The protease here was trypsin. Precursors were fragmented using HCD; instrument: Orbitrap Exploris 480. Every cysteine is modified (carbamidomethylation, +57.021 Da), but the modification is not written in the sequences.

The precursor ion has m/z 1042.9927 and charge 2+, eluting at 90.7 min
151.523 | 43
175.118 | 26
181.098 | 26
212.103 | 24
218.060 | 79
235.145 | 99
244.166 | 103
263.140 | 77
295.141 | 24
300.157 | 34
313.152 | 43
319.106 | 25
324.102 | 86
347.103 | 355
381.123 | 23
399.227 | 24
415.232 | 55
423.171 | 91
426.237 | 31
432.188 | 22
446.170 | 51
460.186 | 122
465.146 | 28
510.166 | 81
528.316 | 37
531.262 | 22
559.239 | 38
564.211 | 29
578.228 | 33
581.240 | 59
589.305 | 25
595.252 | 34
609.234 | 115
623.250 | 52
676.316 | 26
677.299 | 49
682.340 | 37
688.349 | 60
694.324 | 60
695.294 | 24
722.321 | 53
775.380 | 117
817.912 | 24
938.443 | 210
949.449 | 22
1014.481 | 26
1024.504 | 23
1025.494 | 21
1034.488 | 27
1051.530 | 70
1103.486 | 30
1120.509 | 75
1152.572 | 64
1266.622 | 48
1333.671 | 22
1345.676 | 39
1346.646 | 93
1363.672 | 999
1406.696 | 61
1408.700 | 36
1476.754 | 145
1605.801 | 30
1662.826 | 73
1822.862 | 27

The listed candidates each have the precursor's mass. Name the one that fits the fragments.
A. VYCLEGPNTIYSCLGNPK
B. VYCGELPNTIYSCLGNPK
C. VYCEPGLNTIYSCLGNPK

(B)

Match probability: 0.99
Peaks accounted for:
  1363.672 y12
  347.103 internal CGE
  938.443 y8
  1476.754 y13
  460.186 internal CGEL
  775.380 y7
  609.234 b5
  244.166 y2
  235.145 a2
  1346.646 y12-NH3
  423.171 b3
  324.102 internal YC
  510.166 internal YCGE
  218.060 internal CG
  263.140 b2
  1662.826 y15
  1051.530 y9
  1152.572 y10
  694.324 a6
  688.349 y6
  581.240 a5
  415.232 y4
  722.321 b6
  1266.622 y11
  313.152 internal PNT
  682.340 y12²⁺
  528.316 y5
  300.157 internal GEL
  426.237 internal LPNT
  1605.801 y14
  1822.862 y16
  1034.488 parent-NH3²⁺
  295.141 internal PNT-H2O
  212.103 internal PN
  381.123 internal YCG